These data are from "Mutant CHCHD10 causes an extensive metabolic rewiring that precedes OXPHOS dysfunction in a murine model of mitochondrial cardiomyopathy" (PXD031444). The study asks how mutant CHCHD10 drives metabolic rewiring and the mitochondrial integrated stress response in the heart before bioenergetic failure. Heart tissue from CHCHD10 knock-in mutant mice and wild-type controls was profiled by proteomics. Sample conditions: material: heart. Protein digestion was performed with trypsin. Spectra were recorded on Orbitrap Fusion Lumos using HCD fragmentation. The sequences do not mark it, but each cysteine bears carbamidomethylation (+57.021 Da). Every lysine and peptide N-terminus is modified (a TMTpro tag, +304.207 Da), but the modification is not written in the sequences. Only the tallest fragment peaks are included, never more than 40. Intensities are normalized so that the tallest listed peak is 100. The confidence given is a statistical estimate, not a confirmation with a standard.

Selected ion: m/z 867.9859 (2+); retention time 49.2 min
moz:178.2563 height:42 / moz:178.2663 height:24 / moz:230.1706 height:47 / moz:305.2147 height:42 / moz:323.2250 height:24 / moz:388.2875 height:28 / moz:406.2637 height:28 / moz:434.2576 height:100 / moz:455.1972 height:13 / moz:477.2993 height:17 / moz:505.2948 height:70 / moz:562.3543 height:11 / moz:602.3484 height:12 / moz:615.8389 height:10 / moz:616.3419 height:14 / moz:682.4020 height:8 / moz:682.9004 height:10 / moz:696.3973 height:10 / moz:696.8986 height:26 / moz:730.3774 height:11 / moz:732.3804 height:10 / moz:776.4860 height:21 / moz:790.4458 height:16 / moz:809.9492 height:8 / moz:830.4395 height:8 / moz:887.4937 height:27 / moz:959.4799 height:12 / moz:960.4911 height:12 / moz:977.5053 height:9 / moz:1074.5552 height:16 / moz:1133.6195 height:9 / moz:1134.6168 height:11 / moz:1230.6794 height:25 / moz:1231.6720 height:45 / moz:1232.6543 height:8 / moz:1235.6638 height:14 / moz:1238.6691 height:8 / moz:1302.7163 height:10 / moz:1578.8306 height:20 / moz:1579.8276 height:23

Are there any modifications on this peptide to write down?
No, none to report.

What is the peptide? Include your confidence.
EAPPMEKPEV
Conf.: very high, 99%

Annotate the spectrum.
434.26 is b1, 505.29 is b2, 305.21 is tag ion, 406.26 is a1, 887.49 is internal PPMEK, 1230.68 is y8, 776.49 is y4, 477.30 is a2, 790.45 is internal PMEK, 616.34 is y8²⁺+i, 455.20 is internal PPME, 960.49 is b6+i, 959.48 is b6, 602.35 is b3, 1134.62 is y7+i, 615.84 is y8²⁺, 696.40 is b7²⁺, 1133.62 is y7, 830.44 is b5

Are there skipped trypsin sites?
Missed cleavages: none.